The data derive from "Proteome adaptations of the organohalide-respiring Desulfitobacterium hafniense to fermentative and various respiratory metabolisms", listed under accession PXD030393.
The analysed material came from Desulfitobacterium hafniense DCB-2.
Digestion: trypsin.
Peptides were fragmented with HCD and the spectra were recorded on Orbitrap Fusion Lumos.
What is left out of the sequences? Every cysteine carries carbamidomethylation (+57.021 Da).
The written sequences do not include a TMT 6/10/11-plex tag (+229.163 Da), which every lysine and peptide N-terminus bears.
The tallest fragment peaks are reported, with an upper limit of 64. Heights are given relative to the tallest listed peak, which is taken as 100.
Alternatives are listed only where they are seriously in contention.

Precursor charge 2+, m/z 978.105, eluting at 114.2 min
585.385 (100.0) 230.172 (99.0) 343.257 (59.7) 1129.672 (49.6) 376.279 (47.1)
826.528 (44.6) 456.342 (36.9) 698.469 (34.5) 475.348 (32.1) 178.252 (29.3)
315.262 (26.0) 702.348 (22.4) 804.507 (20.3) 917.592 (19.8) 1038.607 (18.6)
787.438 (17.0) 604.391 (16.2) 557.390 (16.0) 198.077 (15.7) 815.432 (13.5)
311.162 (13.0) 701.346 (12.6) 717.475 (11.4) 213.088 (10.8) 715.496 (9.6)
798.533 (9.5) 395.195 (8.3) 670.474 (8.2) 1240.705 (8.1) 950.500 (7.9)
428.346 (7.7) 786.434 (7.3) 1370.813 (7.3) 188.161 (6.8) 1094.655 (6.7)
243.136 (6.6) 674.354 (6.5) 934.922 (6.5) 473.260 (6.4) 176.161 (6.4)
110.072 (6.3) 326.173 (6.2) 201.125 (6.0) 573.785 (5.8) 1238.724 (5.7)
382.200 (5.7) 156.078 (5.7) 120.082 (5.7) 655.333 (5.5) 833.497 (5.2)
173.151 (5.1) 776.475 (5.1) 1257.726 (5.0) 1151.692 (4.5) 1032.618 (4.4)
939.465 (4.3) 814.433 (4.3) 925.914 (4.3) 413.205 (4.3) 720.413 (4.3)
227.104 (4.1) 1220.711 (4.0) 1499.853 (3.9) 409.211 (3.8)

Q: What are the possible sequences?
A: LIEIQPDISLEVK
Match confidence: very high, 99%
Other possibilities: none

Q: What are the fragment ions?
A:
- 201.125: internal IS
- 213.088: internal PD
- 230.172: whole tag
- 243.136: internal IE
- 315.262: a1
- 326.173: internal PDI
- 343.257: b1
- 376.279: y1
- 413.205: internal PDIS
- 428.346: a2
- 456.342: b2
- 475.348: y2
- 557.390: a3
- 585.385: b3
- 604.391: y3
- 655.333: internal PDISLE
- 670.474: a4
- 698.469: b4
- 717.475: y4
- 798.533: a5
- 804.507: y5
- 826.528: b5
- 917.592: y6
- 1032.618: y7
- 1038.607: b7
- 1129.672: y8
- 1151.692: b8
- 1220.711: b9-18
- 1238.724: b9
- 1240.705: y9-17
- 1257.726: y9
- 1370.813: y10
- 1499.853: y11

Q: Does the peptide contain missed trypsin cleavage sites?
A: Zero missed sites.

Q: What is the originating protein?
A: DUF3137 domain-containing protein (Dhaf_0676, B8FVV5), residues 131 to 143.